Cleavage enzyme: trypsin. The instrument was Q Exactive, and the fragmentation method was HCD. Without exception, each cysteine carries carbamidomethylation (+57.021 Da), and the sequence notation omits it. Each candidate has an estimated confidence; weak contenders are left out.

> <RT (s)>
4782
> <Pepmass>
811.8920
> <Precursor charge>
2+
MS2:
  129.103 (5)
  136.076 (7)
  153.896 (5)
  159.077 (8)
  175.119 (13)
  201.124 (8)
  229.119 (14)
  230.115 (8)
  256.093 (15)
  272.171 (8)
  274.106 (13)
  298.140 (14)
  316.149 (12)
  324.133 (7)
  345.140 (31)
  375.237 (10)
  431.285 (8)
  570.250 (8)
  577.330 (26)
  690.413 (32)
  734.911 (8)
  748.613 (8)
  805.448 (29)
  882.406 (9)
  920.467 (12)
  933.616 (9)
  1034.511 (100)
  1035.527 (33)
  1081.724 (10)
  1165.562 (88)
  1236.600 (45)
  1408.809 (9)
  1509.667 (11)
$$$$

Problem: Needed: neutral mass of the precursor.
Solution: First m/z − 1.00728, then × 2: 1621.769 Da.

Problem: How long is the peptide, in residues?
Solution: The peptide has 15 residues.

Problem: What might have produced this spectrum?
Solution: IDSAAMNDDITTSLR
Posterior probability: 99%

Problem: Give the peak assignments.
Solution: 175.119 [y1+], 375.237 [y3+], 577.330 [y5+], 690.413 [y6+], 805.448 [y7+], 920.467 [y8+], 1034.511 [y9+], 1165.562 [y10+], 1236.600 [y11+], 1509.667 [y14+], 229.119 [b2+], 316.149 [b3+], 298.140 [b3-H2O+], 201.124 [a2+], 159.077 [SA internal], 230.115 [SAA internal], 256.093 [DSA-H2O internal], 274.106 [DSA internal], 345.140 [DSAA internal]

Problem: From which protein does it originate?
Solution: Exosome complex exonuclease RRP44 (Dis3, Q9CSH3), residues 597 to 611.

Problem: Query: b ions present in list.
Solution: b2 and b3.

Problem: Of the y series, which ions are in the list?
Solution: y1, y3, y5, y6, y7, y8, y9, y10, y11 and y14.

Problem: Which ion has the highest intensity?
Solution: The peak at m/z 1034.511 is y9+: the last 9 residues (NDDITTSLR), charge 1+.